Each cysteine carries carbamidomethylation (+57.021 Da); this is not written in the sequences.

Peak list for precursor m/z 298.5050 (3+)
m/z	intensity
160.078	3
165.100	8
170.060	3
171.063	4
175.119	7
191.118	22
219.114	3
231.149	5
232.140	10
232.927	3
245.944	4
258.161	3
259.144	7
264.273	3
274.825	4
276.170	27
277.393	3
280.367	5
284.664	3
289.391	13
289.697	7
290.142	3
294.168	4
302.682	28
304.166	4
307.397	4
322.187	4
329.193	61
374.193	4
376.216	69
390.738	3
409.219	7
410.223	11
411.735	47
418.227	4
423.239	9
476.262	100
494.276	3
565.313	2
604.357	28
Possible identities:
1. AAFKFPGR 99%
Error: +1.4 ppm
Protein: Ribosomal protein RPL10 (RPL10, A0A125YSQ4)
Location: 155-162
Measured neutral mass: 892.493 Da
Ion assignments:
- y4, 476.262
- y6++, 376.216
- y3, 329.193
- y7++, 411.735
- y5, 604.357
- y5++, 302.682
- FK internal, 276.170
- AF-CO internal, 191.118
- y2, 232.140
- FKF internal, 423.239
- y3++, 165.100
- y1, 175.119
- y5-NH3++, 294.168
- y7+++, 274.825
- AF internal, 219.114
- AFKF internal, 494.276
- b5, 565.313

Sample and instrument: Sampled organism(s): Toxoplasma gondii ME49. The sample: extract: streptavidin enrichment of biotinylated proteins, in-gel tryptic digest. Enzyme used for proteolysis: trypsin.